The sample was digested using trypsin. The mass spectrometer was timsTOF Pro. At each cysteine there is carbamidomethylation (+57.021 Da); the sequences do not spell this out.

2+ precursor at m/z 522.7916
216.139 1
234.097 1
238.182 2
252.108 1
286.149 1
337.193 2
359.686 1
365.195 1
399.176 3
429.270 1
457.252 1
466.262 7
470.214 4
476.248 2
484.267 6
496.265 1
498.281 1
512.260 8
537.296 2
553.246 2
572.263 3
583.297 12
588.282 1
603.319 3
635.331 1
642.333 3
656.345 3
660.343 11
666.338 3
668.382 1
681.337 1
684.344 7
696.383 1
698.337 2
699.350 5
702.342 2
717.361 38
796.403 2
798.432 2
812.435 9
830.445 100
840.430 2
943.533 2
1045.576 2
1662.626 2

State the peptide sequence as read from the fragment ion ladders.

Given a precursor m/z of 522.7916 and a charge of 2+, the neutral mass equals 1043.569 Da.

y series, C-terminal residue first, counted from water plus a proton (19.018):
y 466.262: +447.244 = residues not identified by this step
y 603.319: +137.057 = H
y 660.343: +57.024 = G
y 717.361: +57.018 = G
y 830.445: +113.084 = L/I
y 943.533: +113.088 = L/I
From: last y ion; to: whole peptide (MH+); difference: 101.04 = T

Combined: TLLGGH[447.244]. These steps give only the mass of each gap. Each L may be isoleucine.

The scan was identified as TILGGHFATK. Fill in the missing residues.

FATK weighs 447.248, for the gap of 447.244.
Total: 1043.576 Da calculated, 1043.569 Da from the precursor.

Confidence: confident
Explained peaks: {"y4": 466.26, "y5 +H": 603.32, "y6 +G": 660.34, "y7 +G": 717.36, "y8 +L": 830.45, "y9 +I": 943.53, "y6-H2O": 642.33, "y7-H2O": 699.35, "y8-H2O": 812.44, "GGH internal": 252.11, "GGHF internal": 399.18}